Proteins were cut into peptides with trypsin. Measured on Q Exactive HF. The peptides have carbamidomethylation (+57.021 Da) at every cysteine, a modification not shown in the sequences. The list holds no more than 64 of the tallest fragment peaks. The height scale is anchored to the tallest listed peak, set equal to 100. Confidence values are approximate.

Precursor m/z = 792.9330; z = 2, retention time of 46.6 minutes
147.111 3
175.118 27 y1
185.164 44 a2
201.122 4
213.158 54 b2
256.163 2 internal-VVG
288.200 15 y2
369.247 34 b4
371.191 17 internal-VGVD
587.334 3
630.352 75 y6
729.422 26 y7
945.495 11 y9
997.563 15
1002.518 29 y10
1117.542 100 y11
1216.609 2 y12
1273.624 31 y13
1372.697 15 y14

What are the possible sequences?
IVVGVDGSEVPSSALR
Match confidence: 0.99

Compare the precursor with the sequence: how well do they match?
Referenced to the computed m/z of 792.9332, the error is -0.3 ppm.

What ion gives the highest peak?
The ion observed at m/z 1117.542 is y11. It represents the last 11 residues (DGSEVPSSALR), charge 1+.

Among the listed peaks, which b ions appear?
b2 and b4.

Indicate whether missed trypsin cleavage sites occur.
The peptide contains none.